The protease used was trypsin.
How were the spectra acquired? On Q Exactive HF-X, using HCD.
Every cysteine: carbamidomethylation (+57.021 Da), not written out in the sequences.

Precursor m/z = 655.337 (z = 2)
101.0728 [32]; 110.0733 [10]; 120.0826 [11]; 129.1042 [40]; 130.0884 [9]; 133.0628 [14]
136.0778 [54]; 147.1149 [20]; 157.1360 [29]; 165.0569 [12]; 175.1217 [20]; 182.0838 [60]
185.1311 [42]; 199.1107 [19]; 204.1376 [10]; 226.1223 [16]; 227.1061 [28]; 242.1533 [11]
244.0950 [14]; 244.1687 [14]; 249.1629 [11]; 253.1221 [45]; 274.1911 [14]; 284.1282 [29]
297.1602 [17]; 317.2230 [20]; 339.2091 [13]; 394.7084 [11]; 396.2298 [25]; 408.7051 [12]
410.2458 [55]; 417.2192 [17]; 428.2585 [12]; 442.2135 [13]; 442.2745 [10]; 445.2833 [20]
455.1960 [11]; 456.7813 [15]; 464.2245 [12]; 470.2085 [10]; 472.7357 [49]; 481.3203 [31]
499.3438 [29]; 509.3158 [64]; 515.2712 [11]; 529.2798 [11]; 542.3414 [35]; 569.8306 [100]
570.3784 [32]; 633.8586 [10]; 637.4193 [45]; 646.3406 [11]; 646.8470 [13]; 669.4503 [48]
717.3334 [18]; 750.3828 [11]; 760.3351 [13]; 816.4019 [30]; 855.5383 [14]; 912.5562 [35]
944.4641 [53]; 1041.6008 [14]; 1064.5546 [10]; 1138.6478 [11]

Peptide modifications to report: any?
No, none to report.

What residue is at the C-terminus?
Tyrosine, i.e. Y.

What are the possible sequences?
- LADKCEVQLAY (prob. 0.99)

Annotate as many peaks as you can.
182.0838 = y1, 253.1221 = y2, 185.1311 = b2, 428.2585 = b4, 717.3334 = b6, 816.4019 = b7, 408.7051 = b7++, 944.4641 = b8, 472.7357 = b8++, 529.2798 = b9++, 410.2458 = b4-H2O, 464.2245 = b8-NH3++, 157.1360 = a2, 101.0728 = imm. Q, 136.0778 = imm. Y

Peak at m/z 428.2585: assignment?
The ion observed at m/z 428.2585 is b4. It represents the first 4 residues (LADK), charge 1+.

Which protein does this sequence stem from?
S-adenosylmethionine synthase (metK, A0AAW8RH45, Carnobacterium divergens), residues 302 to 312.